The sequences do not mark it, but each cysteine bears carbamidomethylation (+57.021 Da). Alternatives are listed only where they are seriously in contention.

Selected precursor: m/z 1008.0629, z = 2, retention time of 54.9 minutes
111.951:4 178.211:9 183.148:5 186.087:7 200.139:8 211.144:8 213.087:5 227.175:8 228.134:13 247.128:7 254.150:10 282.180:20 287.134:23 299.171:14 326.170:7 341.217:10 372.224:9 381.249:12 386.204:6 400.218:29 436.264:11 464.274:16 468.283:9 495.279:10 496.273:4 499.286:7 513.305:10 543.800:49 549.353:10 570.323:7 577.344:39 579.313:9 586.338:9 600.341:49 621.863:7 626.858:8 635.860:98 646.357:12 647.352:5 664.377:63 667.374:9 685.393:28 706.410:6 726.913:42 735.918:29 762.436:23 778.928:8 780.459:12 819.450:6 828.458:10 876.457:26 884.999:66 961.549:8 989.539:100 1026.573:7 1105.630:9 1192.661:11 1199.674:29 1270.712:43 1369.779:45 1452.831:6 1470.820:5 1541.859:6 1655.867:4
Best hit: VLNHLSPDLPLAVTANLID (confident, 99%)
PTMs: none
Theoretical neutral mass: 2014.1099 Da
Precursor mass error: +0.7 ppm
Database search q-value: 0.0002
Measured neutral mass: 2014.111 Da
Cleavage: one end was not made by the enzyme
Peak identities: {"y2": 247.128, "y10": 1026.573, "b5": 577.344, "b6": 664.377, "b8": 876.457, "b9": 989.539, "b10++": 543.800, "b11": 1199.674, "b11++": 600.341, "b12": 1270.712, "b12++": 635.860, "b13": 1369.779, "b13++": 685.393, "b14": 1470.820, "b14++": 735.918, "b15": 1541.859, "b16++": 828.458, "b17++": 884.999, "b6-NH3": 647.352, "b12-H2O++": 626.858, "b14-H2O++": 726.913, "b15-H2O++": 762.436, "b16-H2O++": 819.450, "a5": 549.353, "a9": 961.549, "int(LP-CO)": 183.148, "int(AN)": 186.087, "int(LN-CO)": 200.139, "int(LP)": 211.144, "int(PD)": 213.087, "int(LI)": 227.175, "int(LN)": 228.134, "int(PLA)": 282.180, "int(TAN)": 287.134, "int(ANL)": 299.171, "int(PDL)": 326.170, "int(NLI)": 341.217, "int(PLAV)": 381.249, "int(VTAN)": 386.204, "int(TANL)": 400.218}

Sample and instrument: Conditions of this sample: run type: standard; material: synthetic tryptic peptide pool. Recorded with HCD fragmentation (instrument: Orbitrap Fusion ETD). Sample: chemically synthesised peptides.